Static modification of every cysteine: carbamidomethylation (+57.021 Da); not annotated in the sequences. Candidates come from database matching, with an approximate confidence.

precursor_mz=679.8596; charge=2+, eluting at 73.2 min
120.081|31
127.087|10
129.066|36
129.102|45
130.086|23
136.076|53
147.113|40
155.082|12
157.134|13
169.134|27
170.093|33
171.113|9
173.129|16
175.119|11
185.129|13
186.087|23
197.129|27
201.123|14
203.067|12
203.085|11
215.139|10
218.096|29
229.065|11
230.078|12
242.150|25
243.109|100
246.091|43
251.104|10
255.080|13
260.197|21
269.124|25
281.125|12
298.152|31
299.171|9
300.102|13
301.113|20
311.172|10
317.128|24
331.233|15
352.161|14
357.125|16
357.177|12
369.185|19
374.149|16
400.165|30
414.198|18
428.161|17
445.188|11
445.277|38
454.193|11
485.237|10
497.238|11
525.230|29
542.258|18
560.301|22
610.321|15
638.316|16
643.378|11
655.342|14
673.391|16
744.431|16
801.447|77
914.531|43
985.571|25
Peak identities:
ion	m/z
y1	147.113
y2	260.197
y3	331.233
y4	445.277
y5	560.301
y6	673.391
y7	744.431
y8	801.447
y9	914.531
y10	985.571
b2	129.066
b3	243.109
b4	374.149
b5	445.188
y1-H2O	129.102
y1-NH3	130.086
b4-NH3	357.125
b5-NH3	428.161
internal ALG	242.150
internal NAL	299.171
internal DNA	301.113
internal ANM	317.128
internal GALD	357.177
internal ALDN	414.198
Proposed sequence: GANMALGALDNALK
Assignment confidence: near certain
Modifications: none
Monoisotopic mass: 1357.7024 Da
Precursor error: +1.7 ppm
Protein's organism: Treponema denticola
Observed mass: 1357.705 Da
Cleavage: one end was not made by the enzyme
Order not shown by the fragments: G1-A2

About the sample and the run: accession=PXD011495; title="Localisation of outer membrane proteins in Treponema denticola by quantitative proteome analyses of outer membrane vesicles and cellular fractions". Organism of origin: Treponema denticola ATCC 35405. Recorded for this sample: strain: ATCC 35405. Protein cleavage by trypsin. Instrument used: Q Exactive. Fragmentation used: HCD.